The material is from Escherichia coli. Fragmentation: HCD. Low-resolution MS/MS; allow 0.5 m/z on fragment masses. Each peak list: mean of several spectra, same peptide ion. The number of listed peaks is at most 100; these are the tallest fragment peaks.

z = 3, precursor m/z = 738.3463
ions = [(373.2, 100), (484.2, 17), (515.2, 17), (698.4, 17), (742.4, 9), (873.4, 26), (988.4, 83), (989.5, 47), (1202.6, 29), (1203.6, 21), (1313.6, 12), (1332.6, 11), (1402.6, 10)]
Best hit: FSSAFSALAETLDNQEEPEK
ID confidence: very likely, 90%
PTMs: none; Formula: C96H145N23O37; Cleavages seen: 6 of 19; Residues the ladder does not order: F1-A7, A9-E10, T11-L12, N14-E17, P18-K20
Annotated peaks: 373.2 (y3+) | 484.2 (y4-H2O+) | 698.4 (b7+) | 742.4 (y6-NH3+) | 873.4 (y7+) | 988.4 (y8+) | 989.5 (y8+ isotope) | 1202.6 (y10+) | 1203.6 (y10+ isotope) | 1313.6 (y11-H2O+) | 1402.6 (y12+)